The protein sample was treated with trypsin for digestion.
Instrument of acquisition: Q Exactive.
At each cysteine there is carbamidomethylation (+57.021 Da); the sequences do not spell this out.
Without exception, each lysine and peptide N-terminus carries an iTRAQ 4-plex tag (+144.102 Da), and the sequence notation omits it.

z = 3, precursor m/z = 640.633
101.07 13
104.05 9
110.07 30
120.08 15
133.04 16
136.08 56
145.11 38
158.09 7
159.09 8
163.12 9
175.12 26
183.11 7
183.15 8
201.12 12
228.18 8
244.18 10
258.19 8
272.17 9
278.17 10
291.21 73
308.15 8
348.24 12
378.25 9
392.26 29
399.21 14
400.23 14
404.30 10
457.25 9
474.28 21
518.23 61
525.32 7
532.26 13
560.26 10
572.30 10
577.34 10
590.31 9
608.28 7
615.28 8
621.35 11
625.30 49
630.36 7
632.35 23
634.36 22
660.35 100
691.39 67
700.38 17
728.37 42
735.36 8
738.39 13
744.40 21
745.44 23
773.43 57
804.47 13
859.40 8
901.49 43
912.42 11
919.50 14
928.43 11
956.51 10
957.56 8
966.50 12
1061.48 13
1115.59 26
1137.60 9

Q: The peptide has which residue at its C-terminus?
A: R = arginine.

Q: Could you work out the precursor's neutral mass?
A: Neutral mass: 1918.877 Da; formula: (m/z − 1.00728) × 3.

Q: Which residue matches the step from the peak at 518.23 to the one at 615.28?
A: The observed gap, 97.05, agrees with the residue mass of proline (P), 97.05.

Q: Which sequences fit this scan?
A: GDSGGPLMCYLPEHSR (confidence 0.99)

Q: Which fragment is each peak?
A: 104.05 M immonium | 110.07 H immonium | 133.04 C(cam) immonium | 136.08 Y immonium | 145.11 tag ion | 158.09 y1-NH3 | 175.12 y1 | 399.21 y3 | 518.23 b5 | 608.28 y5-NH3 | 615.28 b6 | 625.30 y5 | 700.38 a7 | 728.37 b7 | 738.39 y6 | 859.40 b8 | 1061.48 y8

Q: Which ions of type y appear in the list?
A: y1, y3, y5, y6 and y8.

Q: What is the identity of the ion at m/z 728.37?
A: Identity of m/z 728.37: b7 - the first 7 residues (GDSGGPL), charge 1+.